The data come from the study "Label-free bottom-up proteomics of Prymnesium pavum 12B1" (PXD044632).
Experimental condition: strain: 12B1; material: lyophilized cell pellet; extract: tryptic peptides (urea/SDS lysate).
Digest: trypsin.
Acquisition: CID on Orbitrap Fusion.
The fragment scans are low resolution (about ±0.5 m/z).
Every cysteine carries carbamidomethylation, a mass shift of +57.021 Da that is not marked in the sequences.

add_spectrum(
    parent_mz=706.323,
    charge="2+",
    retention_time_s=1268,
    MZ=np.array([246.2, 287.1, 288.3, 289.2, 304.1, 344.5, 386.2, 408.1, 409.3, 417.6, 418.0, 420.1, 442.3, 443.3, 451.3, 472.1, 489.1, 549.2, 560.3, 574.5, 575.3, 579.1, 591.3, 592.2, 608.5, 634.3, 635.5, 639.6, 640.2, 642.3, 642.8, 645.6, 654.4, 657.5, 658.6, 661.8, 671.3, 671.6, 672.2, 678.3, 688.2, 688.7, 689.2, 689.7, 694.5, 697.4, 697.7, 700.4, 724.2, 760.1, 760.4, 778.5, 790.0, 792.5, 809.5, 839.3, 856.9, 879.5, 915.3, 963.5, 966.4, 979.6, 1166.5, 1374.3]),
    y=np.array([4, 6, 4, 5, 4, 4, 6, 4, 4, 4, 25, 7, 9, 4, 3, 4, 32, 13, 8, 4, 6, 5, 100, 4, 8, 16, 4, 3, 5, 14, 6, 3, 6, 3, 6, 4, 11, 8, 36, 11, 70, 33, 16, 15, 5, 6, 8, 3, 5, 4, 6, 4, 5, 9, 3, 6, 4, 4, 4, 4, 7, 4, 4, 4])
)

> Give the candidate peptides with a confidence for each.
PSSSSSSSAPQYAR (99%)

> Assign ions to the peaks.
246.2 y2; 418.0 a5; 634.3 y5; 635.5 y5 iso1; 688.2 y6-NH3; 697.4 precursor-H2O^2+; 760.4 b9-H2O; 778.5 b9; 792.5 y7; 879.5 y8; 966.4 y9; 1166.5 b12

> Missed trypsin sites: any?
No site was missed.

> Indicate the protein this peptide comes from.
RanBP2-type domain-containing protein (AB1Y20_013907, A0AB34IGQ4), residues 10 to 23.